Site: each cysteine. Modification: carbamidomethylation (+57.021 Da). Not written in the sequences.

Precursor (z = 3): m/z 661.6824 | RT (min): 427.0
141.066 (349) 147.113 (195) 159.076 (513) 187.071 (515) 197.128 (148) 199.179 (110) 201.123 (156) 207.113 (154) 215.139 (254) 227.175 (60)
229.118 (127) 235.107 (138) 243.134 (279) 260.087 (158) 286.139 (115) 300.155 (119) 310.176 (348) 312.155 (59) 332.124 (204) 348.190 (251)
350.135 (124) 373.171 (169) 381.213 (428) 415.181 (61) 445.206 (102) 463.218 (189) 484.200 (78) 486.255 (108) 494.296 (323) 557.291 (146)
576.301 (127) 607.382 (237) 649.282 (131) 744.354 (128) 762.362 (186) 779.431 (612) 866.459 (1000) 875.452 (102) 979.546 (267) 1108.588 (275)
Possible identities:
#1 GELDSFLIEISGDILAYK, probability 99%
Modified residues: none; Chemical formula: C91H143N19O30; Error: +0.3 ppm; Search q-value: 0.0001; From protein: 6-phosphogluconate dehydrogenase, decarboxylating (TRIADDRAFT_64046, B3S0A8); Residues: 229-246; Precursor neutral mass: 1982.025 Da; Stretches of unproven order: G1-E2, S5-F6, G12-D13
Ions assigned:
  147.113 y1+
  159.076 a2+
  187.071 b2+
  199.179 internal-LI-CO
  201.123 internal-IS
  207.113 internal-SF-CO
  215.139 internal-EL-CO
  227.175 internal-LI
  229.118 internal-LD
  235.107 internal-SF
  243.134 internal-EL
  260.087 internal-SGD
  286.139 internal-GDI
  300.155 b3+
  310.176 y2+
  332.124 internal-DSF-H2O
  348.190 internal-SFL
  350.135 internal-DSF
  373.171 internal-ISGD
  381.213 y3+
  415.181 b4+
  463.218 internal-LDSF
  484.200 b5-H2O+
  494.296 y4+
  607.382 y5+
  649.282 b6+
  744.354 b7-H2O+
  762.362 b7+
  779.431 y7+
  866.459 y8+
  875.452 b8+
  979.546 y9+
  1108.588 y10+

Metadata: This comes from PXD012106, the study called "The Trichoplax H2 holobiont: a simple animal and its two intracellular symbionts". Sampled organism(s): Trichoplax sp. H2. Conditions of this sample: material: whole animals. Digested with trypsin. Spectra were acquired by HCD fragmentation; the instrument was Q Exactive.